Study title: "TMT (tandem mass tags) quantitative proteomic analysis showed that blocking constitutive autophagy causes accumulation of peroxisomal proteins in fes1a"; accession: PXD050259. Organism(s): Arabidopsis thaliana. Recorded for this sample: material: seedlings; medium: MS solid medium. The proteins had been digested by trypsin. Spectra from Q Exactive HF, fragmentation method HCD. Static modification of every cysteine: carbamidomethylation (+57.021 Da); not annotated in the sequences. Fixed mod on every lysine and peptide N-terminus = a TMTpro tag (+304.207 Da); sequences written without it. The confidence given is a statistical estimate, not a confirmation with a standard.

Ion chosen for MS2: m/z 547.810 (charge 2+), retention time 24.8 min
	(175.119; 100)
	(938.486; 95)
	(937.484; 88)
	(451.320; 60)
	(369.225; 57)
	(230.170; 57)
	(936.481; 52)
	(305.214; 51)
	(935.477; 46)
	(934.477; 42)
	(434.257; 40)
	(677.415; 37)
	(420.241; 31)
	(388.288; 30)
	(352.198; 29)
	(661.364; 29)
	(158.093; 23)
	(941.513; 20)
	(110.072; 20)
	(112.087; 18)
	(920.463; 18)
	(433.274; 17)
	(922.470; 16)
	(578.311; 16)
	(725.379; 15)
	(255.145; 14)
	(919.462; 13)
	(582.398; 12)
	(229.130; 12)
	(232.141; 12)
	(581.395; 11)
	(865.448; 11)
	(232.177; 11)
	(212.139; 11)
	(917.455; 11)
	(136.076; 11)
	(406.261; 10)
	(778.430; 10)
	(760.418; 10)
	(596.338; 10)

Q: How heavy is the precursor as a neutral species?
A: 1093.605 Da, obtained as 2 × (m/z − 1.00728).

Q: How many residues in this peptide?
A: A total of 8 residues.

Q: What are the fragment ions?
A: imm R-NH3 = 112.087 | y1-NH3 = 158.093 | y1 = 175.119 | y2-NH3 = 229.130 | whole tag = 305.214 | a1 = 406.261 | b1 = 434.257 | b3 = 578.311 | y7 = 661.364 | b5-H2O = 760.418 | b5 = 778.430

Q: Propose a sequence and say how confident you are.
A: EGSLSAAR
Probability correct: 0.98